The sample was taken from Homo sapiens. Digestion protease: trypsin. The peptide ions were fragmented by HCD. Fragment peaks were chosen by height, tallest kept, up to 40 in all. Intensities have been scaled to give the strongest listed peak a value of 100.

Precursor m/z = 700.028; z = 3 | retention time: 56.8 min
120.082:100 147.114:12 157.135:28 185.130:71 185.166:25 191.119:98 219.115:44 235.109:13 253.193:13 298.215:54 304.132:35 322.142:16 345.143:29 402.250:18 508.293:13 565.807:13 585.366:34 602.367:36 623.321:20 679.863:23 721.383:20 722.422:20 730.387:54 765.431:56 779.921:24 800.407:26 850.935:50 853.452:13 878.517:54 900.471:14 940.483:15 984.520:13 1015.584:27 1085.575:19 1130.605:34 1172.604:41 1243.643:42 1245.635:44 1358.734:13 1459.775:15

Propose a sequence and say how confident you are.
1) AFSSFVTLDN(deam)HLYSLGGLR, 99%

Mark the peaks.
120.08: imm(F)
191.12: a2
219.12: b2
235.11: internal-FS
304.13: internal-FSS-H2O
322.14: internal-FSS
402.25: y4
508.29: y9^2
565.81: y10^2
602.37: y6
623.32: y11^2
679.86: y12^2
721.38: y13-H2O^2
730.39: y13^2
765.43: y7
779.92: y14^2
853.45: b8
878.52: y8
940.48: y17^2
1015.58: y9
1130.61: y10
1245.64: y11
1459.78: y13

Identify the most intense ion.
For m/z 120.082, the assignment is imm(F): the immonium ion of phenylalanine.

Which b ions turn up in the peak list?
b2 and b8.

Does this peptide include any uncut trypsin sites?
No, none.

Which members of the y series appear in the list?
y4, y6, y7, y8, y9, y10, y11, y12, y13, y14 and y17.